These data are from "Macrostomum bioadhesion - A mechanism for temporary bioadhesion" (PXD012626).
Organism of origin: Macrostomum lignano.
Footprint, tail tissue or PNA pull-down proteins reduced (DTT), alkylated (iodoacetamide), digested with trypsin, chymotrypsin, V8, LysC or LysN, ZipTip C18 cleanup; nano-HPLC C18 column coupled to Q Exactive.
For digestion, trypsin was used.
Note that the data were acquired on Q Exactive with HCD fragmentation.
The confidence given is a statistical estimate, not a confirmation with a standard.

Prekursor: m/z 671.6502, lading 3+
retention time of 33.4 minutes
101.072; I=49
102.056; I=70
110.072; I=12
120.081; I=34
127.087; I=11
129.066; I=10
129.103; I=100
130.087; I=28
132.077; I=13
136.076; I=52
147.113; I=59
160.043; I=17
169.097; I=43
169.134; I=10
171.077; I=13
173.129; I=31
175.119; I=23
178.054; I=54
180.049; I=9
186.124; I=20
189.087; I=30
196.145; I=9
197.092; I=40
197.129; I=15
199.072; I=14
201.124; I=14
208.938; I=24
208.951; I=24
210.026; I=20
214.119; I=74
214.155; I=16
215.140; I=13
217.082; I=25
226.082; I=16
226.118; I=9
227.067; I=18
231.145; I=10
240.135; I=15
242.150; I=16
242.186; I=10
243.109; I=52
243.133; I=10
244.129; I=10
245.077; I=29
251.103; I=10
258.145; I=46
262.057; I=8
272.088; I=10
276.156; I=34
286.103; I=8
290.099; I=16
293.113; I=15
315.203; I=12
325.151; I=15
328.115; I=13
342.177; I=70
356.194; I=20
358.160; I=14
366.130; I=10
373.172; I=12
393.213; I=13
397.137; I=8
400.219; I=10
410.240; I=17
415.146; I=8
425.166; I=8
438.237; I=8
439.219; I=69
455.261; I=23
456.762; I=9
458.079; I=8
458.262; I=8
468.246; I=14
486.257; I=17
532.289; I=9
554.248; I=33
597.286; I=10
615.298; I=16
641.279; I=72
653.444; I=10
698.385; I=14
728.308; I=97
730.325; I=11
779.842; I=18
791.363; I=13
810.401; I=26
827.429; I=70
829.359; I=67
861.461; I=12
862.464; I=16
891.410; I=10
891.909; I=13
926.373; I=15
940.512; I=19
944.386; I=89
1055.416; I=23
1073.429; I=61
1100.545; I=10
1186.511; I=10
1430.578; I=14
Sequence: VNQIKDEIEDTSSDYEK 99%
Modifications: none
Precursor error: +3.3 ppm
Intensity explained: 72%
Bonds covered: 15 of 16
Ion assignments: 129.103: y1-H2O; 728.308: y6; 944.386: y8; 214.119: b2; 641.279: y5; 342.177: b3; 102.056: E immonium; 827.429: b7; 439.219: y3; 829.359: y7; 1073.429: y9; 147.113: y1; 243.109: int NQ; 136.076: Y immonium; 101.072: Q immonium; 258.145: y2-H2O; 197.092: b2-NH3; 276.156: y2; 554.248: y4; 189.087: int TS; 245.077: int DE; 130.087: y1-NH3; 810.401: b7-NH3; 217.082: int DT; 1055.416: y9-H2O; 455.261: b4; 356.194: int NQI; 186.124: a2; 940.512: b8; 227.067: int DE-H2O; 779.842: y13²⁺; 486.257: int IKDE; 214.155: int QI-CO; 290.099: int SSD; 242.150: int QI; 926.373: y8-H2O; 325.151: b3-NH3; 293.113: int YE; 199.072: int DT-H2O; 358.160: int DEI; 698.385: b6; 1430.578: y12; 171.077: int TS-H2O; 891.909: y15-NH3²⁺; 215.140: int EI-CO; 373.172: int KDE; 244.129: int KD; 366.130: int SDY; 272.088: int SSD-H2O; 1186.511: y10; 891.410: y15-H2O²⁺; 243.133: int EI; 242.186: int IK; 438.237: b4-NH3